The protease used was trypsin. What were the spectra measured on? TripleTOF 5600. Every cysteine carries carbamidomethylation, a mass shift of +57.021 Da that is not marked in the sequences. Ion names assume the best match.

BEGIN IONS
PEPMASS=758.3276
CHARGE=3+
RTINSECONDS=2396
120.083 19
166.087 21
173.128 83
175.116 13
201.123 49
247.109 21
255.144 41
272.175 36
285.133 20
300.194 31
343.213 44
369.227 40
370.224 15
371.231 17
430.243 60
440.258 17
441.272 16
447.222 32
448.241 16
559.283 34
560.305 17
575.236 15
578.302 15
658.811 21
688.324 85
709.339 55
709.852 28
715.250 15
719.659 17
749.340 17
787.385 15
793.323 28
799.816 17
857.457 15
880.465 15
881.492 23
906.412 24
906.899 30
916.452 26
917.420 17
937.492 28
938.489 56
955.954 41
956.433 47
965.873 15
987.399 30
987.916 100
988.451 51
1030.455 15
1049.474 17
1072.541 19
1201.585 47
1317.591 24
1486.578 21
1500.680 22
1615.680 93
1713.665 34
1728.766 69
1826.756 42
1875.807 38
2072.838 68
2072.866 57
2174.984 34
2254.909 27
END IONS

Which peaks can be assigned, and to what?
173.128 is a2, 175.116 is y1, 201.123 is b2, 247.109 is int. VM[Oxidation], 255.144 is y2-17, 272.175 is y2, 300.194 is b3, 343.213 is y3, 430.243 is y4, 447.222 is b4, 559.283 is y5, 560.305 is b5, 658.811 is y11^2, 688.324 is y6, 787.385 is y7, 793.323 is b13^2, 799.816 is y13^2, 916.452 is y8, 965.873 is b16^2, 987.399 is y16^2, 1072.541 is y9, 1201.585 is y10, 1486.578 is b12, 1500.680 is y13-98, 1615.680 is y14-98, 1713.665 is y14, 1728.766 is y15-98, 1826.756 is y15, 1875.807 is y16-98, 2072.838 is y17

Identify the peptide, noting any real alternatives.
TVVM[Oxidation]IDS[Phospho]DDEREVEESAPR
Assignment confidence: very high, 99%

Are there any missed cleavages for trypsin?
The missed-cleavage count is 1, with no cut after R11.

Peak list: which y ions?
y1, y2, y3, y4, y5, y6, y7, y8, y9, y10, y11, y13, y14, y15, y16 and y17.

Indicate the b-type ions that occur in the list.
b2, b3, b4, b5, b12, b13 and b16.

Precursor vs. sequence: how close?
Error in ppm: +1.9 (calculated m/z 758.3262).